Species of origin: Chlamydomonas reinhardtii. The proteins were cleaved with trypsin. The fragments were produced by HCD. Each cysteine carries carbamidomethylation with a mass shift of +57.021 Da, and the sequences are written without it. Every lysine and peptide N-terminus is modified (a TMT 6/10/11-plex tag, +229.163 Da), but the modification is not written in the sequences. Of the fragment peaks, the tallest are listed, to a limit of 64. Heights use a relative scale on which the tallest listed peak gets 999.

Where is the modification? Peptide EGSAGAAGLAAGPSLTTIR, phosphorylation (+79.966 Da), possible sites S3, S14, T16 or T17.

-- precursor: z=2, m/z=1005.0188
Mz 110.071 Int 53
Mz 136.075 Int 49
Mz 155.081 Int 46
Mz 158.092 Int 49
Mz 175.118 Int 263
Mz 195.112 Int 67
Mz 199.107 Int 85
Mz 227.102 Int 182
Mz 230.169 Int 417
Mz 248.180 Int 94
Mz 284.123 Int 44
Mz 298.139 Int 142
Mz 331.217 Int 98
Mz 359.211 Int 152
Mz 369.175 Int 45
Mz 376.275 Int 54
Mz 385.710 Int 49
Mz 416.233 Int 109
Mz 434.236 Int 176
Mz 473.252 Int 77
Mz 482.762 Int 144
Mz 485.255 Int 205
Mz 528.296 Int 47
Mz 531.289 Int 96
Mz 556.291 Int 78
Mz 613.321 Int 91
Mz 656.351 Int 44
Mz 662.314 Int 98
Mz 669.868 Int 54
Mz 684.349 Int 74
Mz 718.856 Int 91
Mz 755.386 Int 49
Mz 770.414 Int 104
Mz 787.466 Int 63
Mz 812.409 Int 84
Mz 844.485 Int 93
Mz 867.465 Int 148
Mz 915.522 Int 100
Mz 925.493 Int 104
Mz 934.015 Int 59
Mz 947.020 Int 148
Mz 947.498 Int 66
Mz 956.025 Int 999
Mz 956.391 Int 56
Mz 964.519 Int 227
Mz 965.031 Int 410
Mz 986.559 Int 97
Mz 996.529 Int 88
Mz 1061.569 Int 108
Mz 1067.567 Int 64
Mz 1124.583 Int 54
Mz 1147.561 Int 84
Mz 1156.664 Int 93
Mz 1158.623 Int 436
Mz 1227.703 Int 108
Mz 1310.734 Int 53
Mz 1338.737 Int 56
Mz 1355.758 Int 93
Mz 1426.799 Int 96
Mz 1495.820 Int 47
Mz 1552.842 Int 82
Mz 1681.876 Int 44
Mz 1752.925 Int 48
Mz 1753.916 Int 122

S3 accounts for y9 at 915.522, y10 at 986.559 and y13 at 1227.703, which S14 cannot do. Take y9 at 915.522, y10 at 986.559 and y13 at 1227.703: this evidence fits S3 and not T16. For y9 at 915.522, y10 at 986.559 and y13 at 1227.703, S3 gives a match and placement on T17 gives none. Answer: S3 (EGS[+79.9663]AGAAGLAAGPSLTTIR).

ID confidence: 0.99
Peaks accounted for:
ion	m/z
internal GP	155.081
y1-NH3	158.092
y1	175.118
tag ion	230.169
a1	331.217
b1	359.211
b2	416.233
b3-H3PO4	485.255
b4-H3PO4	556.291
y15-NH3^2	669.868
b6-H3PO4	684.349
b7-H3PO4	755.386
y7	787.466
b8-H3PO4	812.409
y8	844.485
y9	915.522
b9-H3PO4	925.493
precursor-H3PO4^2	956.025
y10	986.559
b10-H3PO4	996.529
b11-H3PO4	1067.567
b12-H3PO4	1124.583
y12	1156.664
y13	1227.703
y15-NH3	1338.737
y15	1355.758
y16	1426.799
y17-H3PO4	1495.820
y18-H3PO4	1552.842